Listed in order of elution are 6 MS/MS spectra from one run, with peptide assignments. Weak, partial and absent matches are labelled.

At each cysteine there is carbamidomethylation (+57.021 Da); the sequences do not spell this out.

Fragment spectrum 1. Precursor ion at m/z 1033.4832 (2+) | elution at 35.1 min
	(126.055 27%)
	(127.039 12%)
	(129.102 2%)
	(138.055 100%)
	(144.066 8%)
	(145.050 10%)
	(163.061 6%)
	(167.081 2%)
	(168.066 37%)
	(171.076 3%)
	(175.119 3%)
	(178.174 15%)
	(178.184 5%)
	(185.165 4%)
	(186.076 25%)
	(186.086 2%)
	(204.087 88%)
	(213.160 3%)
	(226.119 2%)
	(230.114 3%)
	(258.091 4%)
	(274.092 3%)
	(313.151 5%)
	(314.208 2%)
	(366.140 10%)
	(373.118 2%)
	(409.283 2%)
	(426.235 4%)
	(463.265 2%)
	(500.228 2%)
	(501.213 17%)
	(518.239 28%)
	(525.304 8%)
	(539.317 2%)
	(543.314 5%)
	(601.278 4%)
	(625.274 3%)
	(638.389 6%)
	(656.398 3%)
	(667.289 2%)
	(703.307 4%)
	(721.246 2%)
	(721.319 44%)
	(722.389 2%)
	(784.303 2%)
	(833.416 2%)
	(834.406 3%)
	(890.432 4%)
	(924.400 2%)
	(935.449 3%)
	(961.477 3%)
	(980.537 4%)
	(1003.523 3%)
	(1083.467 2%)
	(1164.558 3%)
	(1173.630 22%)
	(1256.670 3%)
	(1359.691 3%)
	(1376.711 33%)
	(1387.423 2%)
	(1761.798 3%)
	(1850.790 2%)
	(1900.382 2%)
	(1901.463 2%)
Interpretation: LVTQTIPCN[Glycan:HexNAc2Hex3]K (prob. 90%)
Mods: an N-glycan of composition HexNAc2Hex3 on N9
Monoisotopic mass: 2064.9396 Da
Mass error: +5.9 ppm
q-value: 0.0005
Measured neutral mass: 2064.952 Da
Annotated peaks: 518.239 [y4+], 961.477 [y8+], 213.160 [b2+], 314.208 [b3+], 543.314 [b5+], 656.398 [b6+], 129.102 [y1-H2O+], 500.228 [y4-H2O+], 501.213 [y4-NH3+], 525.304 [b5-H2O+], 638.389 [b6-H2O+], 185.165 [a2+], 138.055 [HexNAc fragment], 144.066 [HexNAc fragment], 168.066 [HexNAc-2H2O], 186.076 [HexNAc-H2O], 204.087 [HexNAc], 366.140 [HexHexNAc], 1173.630 [Y0+], 1376.711 [Y1+], 230.114 [internal-TQ], 258.091 [internal-PC]

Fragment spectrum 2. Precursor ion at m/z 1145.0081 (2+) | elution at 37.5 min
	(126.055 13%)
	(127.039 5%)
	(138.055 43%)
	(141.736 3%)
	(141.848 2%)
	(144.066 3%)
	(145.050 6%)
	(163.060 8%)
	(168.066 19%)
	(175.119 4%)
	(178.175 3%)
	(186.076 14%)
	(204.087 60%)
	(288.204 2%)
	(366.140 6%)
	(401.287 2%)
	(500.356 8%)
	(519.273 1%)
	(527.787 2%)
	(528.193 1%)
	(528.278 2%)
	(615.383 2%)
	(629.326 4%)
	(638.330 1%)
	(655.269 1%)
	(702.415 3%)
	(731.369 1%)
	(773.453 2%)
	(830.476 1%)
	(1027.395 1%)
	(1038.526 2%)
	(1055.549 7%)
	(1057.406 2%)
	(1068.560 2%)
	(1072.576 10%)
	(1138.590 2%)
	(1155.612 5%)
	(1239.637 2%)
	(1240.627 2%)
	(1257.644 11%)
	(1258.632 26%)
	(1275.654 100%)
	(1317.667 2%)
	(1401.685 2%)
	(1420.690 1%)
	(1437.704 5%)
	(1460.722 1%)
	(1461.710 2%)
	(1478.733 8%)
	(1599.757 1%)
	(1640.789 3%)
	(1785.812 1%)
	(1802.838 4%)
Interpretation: QGN[Glycan:HexNAc2Hex5]ASDVILR (prob. 90%)
Mods: an N-glycan of composition HexNAc2Hex5 on N3
Monoisotopic mass: 2287.9901 Da
Mass error: +5.0 ppm
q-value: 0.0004
Measured neutral mass: 2288.002 Da
Annotated peaks: 175.119 [y1+], 288.204 [y2+], 401.287 [y3+], 500.356 [y4+], 615.383 [y5+], 702.415 [y6+], 773.453 [y7+], 655.269 [b7-NH3+], 138.055 [HexNAc fragment], 144.066 [HexNAc fragment], 168.066 [HexNAc-2H2O], 186.076 [HexNAc-H2O], 204.087 [HexNAc], 366.140 [HexHexNAc], 528.193 [Hex2HexNAc], 638.330 [Y1++], 1072.576 [Y0+], 1275.654 [Y1+], 1478.733 [Y2+], 1640.789 [Y3+], 1802.838 [Y4+]

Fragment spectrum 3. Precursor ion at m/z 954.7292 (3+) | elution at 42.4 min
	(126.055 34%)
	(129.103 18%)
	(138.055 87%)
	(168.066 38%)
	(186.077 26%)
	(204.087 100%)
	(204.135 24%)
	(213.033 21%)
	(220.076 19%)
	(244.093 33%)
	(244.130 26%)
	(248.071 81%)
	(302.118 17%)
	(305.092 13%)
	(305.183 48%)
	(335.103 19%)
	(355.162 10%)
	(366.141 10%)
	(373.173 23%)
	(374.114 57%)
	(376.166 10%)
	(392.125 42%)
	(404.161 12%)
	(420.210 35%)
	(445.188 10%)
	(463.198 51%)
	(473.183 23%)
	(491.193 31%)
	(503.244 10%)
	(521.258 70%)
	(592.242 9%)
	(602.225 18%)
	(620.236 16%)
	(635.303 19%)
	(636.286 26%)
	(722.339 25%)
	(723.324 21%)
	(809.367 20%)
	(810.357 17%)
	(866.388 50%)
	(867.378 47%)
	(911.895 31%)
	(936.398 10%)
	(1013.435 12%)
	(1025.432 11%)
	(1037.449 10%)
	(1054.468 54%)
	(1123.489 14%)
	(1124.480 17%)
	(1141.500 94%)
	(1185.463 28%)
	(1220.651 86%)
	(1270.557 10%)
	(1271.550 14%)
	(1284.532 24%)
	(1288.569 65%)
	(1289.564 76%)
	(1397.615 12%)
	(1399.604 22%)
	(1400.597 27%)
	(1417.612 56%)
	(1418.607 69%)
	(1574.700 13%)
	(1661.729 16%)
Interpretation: NSSHLVCSACFGPCAR plus an N-glycan near 1038 Da; its composition is open, taking the precursor as the M+1 isotope peak (prob. 90%)
Measured neutral mass: 2861.166 Da
Annotated peaks: 503.244 [y4+], 1025.432 [y9+], 1185.463 [y10+], 1284.532 [y11+], 1397.615 [y12+], 1417.612 [b13+], 867.378 [b8-H2O+], 1399.604 [b13-H2O+], 138.055 [HexNAc fragment], 168.066 [HexNAc-2H2O], 186.077 [HexNAc-H2O], 204.087 [HexNAc], 366.141 [HexHexNAc], 911.895 [Y0++], 1013.435 [Y1++], 1400.597 [b13-H2O+ isotope], 1418.607 [b13+ isotope]

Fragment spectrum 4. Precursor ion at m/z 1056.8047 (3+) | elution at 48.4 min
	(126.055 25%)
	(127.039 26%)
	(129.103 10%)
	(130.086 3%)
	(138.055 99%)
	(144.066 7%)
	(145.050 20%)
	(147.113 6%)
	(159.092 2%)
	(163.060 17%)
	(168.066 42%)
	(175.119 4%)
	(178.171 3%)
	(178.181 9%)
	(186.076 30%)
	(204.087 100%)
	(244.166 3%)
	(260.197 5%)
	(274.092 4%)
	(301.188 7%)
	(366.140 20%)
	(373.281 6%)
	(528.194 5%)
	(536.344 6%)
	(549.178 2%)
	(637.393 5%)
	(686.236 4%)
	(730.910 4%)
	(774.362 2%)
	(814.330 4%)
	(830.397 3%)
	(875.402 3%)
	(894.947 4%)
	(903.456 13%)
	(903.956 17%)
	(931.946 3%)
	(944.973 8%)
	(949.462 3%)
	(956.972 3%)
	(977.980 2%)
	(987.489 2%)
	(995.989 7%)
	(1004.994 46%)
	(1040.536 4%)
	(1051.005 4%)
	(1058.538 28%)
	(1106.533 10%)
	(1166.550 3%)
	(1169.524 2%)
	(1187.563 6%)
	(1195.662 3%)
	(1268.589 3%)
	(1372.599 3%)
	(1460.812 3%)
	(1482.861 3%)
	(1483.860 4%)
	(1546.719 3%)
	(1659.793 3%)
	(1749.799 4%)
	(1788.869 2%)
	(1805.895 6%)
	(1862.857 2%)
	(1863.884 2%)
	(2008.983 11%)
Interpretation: WSCDHKQN[Glycan:HexNAc2Hex5Fuc1]ITYLLK (prob. 90%)
Mods: an N-glycan of composition HexNAc2Hex5Fuc1 on N8
Monoisotopic mass: 3167.3738 Da
Mass error: +5.8 ppm
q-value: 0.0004
Measured neutral mass: 3167.392 Da
Annotated peaks: 147.113 [y1+], 260.197 [y2+], 373.281 [y3+], 536.344 [y4+], 637.393 [y5+], 549.178 [b4+], 686.236 [b5+], 814.330 [b6+], 1169.524 [b9+], 1546.719 [b12+], 1659.793 [b13+], 830.397 [b13++], 129.103 [y1-H2O+], 130.086 [y1-NH3+], 138.055 [HexNAc fragment], 144.066 [HexNAc fragment], 168.066 [HexNAc-2H2O], 186.076 [HexNAc-H2O], 204.087 [HexNAc], 366.140 [HexHexNAc], 528.194 [Hex2HexNAc], 903.456 [Y0++], 1004.994 [Y1++], 1106.533 [Y2++], 1187.563 [Y3++], 1268.589 [Y4++], 1805.895 [Y0+], 2008.983 [Y1+], 159.092 [immonium W], 903.956 [Y0++ isotope]

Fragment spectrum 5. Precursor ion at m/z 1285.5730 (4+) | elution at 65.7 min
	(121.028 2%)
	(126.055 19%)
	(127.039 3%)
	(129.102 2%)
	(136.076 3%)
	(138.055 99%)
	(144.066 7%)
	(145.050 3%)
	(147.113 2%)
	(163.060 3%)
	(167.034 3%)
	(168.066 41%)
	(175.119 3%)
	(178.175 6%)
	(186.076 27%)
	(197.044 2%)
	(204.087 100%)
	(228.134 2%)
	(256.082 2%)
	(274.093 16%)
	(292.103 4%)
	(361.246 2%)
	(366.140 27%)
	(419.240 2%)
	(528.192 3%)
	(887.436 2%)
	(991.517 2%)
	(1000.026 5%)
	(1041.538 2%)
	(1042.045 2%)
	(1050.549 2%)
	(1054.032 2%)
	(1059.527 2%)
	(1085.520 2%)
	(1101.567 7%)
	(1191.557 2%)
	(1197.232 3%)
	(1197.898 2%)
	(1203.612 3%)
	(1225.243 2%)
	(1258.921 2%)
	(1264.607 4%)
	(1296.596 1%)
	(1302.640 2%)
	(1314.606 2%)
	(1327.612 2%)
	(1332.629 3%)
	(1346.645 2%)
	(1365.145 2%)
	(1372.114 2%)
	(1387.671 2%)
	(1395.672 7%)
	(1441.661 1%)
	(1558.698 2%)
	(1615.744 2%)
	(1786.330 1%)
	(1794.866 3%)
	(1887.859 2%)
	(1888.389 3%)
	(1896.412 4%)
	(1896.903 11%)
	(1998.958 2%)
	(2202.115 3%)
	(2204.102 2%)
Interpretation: not identified
Measured neutral mass: 5138.263 Da

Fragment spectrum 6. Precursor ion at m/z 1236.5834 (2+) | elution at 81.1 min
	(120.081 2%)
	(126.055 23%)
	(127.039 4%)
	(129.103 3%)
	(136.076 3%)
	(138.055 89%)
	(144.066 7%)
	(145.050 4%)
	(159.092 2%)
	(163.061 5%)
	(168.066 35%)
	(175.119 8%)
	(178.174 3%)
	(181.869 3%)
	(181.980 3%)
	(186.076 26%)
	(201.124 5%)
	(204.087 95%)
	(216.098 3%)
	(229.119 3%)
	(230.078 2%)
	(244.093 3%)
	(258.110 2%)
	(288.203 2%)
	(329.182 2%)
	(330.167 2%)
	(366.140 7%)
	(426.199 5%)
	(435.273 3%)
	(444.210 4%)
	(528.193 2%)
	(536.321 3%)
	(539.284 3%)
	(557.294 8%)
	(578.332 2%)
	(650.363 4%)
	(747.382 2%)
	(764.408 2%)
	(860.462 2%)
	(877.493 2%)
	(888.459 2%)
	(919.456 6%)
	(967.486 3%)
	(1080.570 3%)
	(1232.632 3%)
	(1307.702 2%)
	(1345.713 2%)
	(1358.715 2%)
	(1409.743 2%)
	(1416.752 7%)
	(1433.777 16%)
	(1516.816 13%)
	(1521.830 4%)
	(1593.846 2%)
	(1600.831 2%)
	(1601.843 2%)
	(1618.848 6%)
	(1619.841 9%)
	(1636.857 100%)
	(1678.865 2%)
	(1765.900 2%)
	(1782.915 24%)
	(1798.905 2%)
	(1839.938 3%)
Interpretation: DITNLIN[Glycan:HexNAc2Hex3Fuc1]NTFIR (prob. 90%)
Mods: an N-glycan of composition HexNAc2Hex3Fuc1 on N7
Monoisotopic mass: 2471.1426 Da
Mass error: +3.9 ppm
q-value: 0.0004
Measured neutral mass: 2471.152 Da
Annotated peaks: 175.119 [y1+], 288.203 [y2+], 435.273 [y3+], 536.321 [y4+], 650.363 [y5+], 764.408 [y6+], 877.493 [y7+], 229.119 [b2+], 330.167 [b3+], 444.210 [b4+], 557.294 [b5+], 747.382 [y6-NH3+], 860.462 [y7-NH3+], 426.199 [b4-H2O+], 539.284 [b5-H2O+], 201.124 [a2+], 138.055 [HexNAc fragment], 144.066 [HexNAc fragment], 168.066 [HexNAc-2H2O], 186.076 [HexNAc-H2O], 204.087 [HexNAc], 366.140 [HexHexNAc], 528.193 [Hex2HexNAc], 1433.777 [Y0+], 1636.857 [Y1+], 1782.915 [Y1+Fuc+], 1839.938 [Y2+], 216.098 [internal-TN], 329.182 [internal-ITN], 120.081 [immonium F]

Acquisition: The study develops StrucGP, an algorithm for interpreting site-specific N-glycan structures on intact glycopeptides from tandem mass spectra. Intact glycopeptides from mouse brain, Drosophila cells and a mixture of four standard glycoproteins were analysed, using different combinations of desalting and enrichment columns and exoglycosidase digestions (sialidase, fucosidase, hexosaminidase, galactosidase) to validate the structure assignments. Proteins were digested with trypsin. Acquisition details: instrument Orbitrap Fusion Lumos, fragmentation HCD.